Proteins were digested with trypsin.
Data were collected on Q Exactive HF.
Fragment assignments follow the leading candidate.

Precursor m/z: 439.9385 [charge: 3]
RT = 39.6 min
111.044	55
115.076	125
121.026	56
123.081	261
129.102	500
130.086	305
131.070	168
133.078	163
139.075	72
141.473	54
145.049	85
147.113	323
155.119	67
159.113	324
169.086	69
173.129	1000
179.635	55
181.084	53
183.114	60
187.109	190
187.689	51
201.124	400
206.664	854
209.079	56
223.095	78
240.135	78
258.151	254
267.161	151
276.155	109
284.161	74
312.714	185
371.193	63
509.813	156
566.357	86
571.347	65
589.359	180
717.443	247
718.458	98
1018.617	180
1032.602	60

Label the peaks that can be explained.
147.113: y1+, 276.155: y2+, 589.359: y5+, 717.443: y6+, 1018.617: y9+, 509.813: y9++, 566.357: y10++, 187.109: b2+, 129.102: y1-H2O+, 130.086: y1-NH3+, 571.347: y5-H2O+, 159.113: a2+

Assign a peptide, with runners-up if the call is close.
VSLSTIKSLIEK (almost certain, 99%)

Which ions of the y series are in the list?
y1, y2, y5, y6, y9 and y10.

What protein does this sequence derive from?
DNA-directed RNA polymerase subunit Rpo1C (rpo1C, Q8U0M5), residues 2 to 13.

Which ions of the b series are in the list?
b2.